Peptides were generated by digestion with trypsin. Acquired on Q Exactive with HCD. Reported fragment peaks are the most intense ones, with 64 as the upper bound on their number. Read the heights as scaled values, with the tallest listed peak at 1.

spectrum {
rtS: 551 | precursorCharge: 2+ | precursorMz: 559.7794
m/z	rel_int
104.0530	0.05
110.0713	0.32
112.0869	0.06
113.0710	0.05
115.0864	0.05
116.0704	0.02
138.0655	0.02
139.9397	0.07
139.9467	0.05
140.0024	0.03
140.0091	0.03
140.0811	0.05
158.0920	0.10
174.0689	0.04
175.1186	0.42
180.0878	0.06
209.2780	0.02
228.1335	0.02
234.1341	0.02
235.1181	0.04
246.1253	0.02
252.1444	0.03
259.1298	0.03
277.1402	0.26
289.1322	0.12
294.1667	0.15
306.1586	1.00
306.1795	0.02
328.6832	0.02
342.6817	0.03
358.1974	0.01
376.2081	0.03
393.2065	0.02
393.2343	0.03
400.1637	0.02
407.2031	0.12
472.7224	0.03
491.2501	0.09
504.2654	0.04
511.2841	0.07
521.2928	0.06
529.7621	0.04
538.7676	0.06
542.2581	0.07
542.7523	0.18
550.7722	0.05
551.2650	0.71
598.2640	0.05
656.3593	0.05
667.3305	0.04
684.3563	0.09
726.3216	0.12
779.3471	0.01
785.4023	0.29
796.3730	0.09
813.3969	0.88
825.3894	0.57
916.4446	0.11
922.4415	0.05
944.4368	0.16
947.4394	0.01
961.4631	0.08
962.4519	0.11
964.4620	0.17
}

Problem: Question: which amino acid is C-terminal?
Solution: R, arginine.

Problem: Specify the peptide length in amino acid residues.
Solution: 8 residues in total.

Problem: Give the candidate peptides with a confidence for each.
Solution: HRVQYEMR
ID confidence: high
Other candidates: none

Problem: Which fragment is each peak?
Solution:
mz,ion
104.0530,M immonium
110.0713,H immonium
112.0869,R-NH3 immonium
158.0920,y1-NH3
175.1186,y1
228.1335,internal VQ
252.1444,b4-H2O++
277.1402,b2-NH3
289.1322,y2-NH3
294.1667,b2
306.1586,y2
342.6817,b5++
376.2081,b3-NH3
393.2343,b3
407.2031,b6++
472.7224,b7++
491.2501,y7++
504.2654,b4-NH3
521.2928,b4
550.7722,parent-H2O++
551.2650,parent-NH3++
598.2640,y4
656.3593,a5
667.3305,b5-NH3
684.3563,b5
726.3216,y5
785.4023,a6
796.3730,b6-NH3
813.3969,b6
825.3894,y6
916.4446,a7
944.4368,b7
964.4620,y7-NH3

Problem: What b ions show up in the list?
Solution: b2, b3, b4, b5, b6 and b7.

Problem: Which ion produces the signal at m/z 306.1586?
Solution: You are looking at y2 at m/z 306.1586, which corresponds to the last 2 residues (MR), charge 1+.